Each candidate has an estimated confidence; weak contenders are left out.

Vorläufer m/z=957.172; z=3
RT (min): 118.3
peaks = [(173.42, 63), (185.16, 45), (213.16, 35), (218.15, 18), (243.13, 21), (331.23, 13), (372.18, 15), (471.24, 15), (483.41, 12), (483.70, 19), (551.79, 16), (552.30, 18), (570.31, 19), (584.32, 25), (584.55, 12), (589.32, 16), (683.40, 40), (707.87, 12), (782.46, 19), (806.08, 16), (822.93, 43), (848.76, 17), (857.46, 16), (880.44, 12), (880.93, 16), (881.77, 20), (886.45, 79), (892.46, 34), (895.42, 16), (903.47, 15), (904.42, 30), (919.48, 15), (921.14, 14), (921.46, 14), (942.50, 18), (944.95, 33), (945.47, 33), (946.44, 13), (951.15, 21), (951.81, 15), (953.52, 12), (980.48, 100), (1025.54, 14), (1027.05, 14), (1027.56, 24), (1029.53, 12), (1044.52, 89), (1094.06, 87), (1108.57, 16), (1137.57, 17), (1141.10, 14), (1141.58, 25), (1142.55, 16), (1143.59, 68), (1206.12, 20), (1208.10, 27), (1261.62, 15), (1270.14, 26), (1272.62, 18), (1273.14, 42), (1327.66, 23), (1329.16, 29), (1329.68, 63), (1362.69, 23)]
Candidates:
#1 LVLEEVVKAEDIQVSDERLDEELAK 0.99
Mods: none
Molecular formula: C124H209N31O46
Bond coverage: 16 of 24
Protein match: Trigger factor (tig, A0ABV1DEL1)
Species: Enterocloster hominis
Peak labels: 218.15 (y(2)), 331.23 (y(3)), 589.32 (y(5)), 551.79 (y(9)++), 822.93 (y(14)++), 880.44 (y(15)++), 944.95 (y(16)++), 980.48 (y(17)++), 1044.52 (y(18)++), 1094.06 (y(19)++), 1143.59 (y(20)++), 1208.10 (y(21)++), 1272.62 (y(22)++), 848.76 (y(22)+++), 1329.16 (y(23)++), 886.45 (y(23)+++), 919.48 (y(24)+++), 213.16 (b(2)), 584.32 (b(5)), 683.40 (b(6)), 782.46 (b(7)), 1027.05 (b(18)++), 1141.10 (b(20)++), 1270.14 (b(22)++), 1261.62 (b(22)-NH3++), 185.16 (a(2)), 243.13 (internal-LE), 372.18 (internal-LEE), 471.24 (internal-VLEE), 552.30 (y(9)++ isotope), 1027.56 (b(18)++ isotope)

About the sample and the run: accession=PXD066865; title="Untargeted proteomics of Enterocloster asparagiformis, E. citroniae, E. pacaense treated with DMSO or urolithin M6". Experimental condition: material: cell lysate; treatment: vehicle (DMSO); time: 4 h. The proteins underwent trypsin digestion. Spectra were acquired on Orbitrap Fusion.